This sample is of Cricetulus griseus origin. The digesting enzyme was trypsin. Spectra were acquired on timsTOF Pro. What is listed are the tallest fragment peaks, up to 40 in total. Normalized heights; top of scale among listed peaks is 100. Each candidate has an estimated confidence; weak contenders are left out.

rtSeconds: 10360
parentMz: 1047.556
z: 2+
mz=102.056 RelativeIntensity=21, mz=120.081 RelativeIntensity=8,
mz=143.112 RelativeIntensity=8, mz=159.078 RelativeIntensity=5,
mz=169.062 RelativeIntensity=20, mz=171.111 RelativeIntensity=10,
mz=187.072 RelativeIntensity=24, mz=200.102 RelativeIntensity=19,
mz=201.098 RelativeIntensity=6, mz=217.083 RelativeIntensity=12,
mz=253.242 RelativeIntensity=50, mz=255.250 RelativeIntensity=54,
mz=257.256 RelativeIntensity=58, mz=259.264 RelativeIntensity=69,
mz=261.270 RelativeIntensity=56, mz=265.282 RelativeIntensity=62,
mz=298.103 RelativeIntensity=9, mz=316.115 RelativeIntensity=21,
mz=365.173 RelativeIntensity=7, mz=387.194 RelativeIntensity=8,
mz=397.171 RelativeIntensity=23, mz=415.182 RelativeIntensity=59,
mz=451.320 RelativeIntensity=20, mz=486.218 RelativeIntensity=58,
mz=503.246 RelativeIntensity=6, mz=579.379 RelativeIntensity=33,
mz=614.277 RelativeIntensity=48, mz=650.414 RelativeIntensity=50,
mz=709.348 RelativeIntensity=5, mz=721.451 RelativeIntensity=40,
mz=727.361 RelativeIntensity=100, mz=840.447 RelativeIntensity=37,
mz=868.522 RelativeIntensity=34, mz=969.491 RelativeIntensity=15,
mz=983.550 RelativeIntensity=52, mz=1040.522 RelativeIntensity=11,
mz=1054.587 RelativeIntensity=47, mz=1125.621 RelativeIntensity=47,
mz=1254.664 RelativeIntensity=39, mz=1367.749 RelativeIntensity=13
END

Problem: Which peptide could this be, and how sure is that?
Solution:
  [Acetyl]-GSEVAQLLEAADFAAQK[TMTpro] [99%]

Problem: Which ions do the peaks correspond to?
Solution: 451.320 y1+; 579.379 y2+; 650.414 y3+; 721.451 y4+; 868.522 y5+; 983.550 y6+; 1054.587 y7+; 1125.621 y8+; 1254.664 y9+; 1367.749 y10+; 187.072 b2+; 316.115 b3+; 415.182 b4+; 486.218 b5+; 614.277 b6+; 727.361 b7+; 840.447 b8+; 969.491 b9+; 1040.522 b10+; 169.062 b2-H2O+; 298.103 b3-H2O+; 397.171 b4-H2O+; 709.348 b7-H2O+; 159.078 a2+; 171.111 int(VA); 200.102 int(AQ); 217.083 int(SE); 102.056 Imm-E; 120.081 Imm-F